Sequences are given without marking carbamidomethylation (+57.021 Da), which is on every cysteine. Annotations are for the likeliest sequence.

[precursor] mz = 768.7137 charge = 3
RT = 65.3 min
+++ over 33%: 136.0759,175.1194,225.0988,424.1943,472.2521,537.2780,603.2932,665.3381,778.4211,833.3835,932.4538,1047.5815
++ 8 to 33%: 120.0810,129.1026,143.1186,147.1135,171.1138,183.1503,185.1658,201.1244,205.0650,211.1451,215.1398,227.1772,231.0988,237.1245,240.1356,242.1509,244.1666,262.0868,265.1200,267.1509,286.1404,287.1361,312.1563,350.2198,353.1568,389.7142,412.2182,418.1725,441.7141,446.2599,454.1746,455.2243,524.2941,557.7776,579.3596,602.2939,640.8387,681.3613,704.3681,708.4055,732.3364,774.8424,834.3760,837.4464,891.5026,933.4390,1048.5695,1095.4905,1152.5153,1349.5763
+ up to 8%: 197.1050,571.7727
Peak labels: 136.08 -> imm Y, 143.12 -> LG-CO internal, 171.11 -> LG internal, 175.12 -> y1, 197.11 -> a2, 201.12 -> VT internal, 205.07 -> GM[Oxidation] internal, 225.10 -> b2, 227.18 -> IL internal, 231.10 -> TE internal, 242.15 -> IQ internal, 262.09 -> GGM[Oxidation] internal, 287.14 -> y2-NH3, 353.16 -> b3, 389.71 -> b7 2+, 424.19 -> b4, 446.26 -> b8 2+, 455.22 -> y4-NH3, 472.25 -> y4, 537.28 -> b5, 603.29 -> y5, 665.34 -> b6, 732.34 -> y6, 778.42 -> b7, 833.38 -> y7, 891.50 -> b8, 932.45 -> y8
Best match: SHQAIQILGGM[Oxidation]GYVTEMPAER
Estimated confidence: high
Competing matches: none
Modified residues: oxidation on M11
Calculated monoisotopic mass: 2303.1038 Da
Mass error: +6.7 ppm
Explained intensity: 62%
Bonds covered: 13 of 20

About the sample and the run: The material is from Homo sapiens. Experimental condition: clinical group: histologically normal; time: fetal; material: liver; extract: basic reversed-phase peptide fractionation; method: basic reversed-phase fractionation, LTQ Orbitrap Elite; fraction: 19. Tandem mass spectra were obtained by HCD.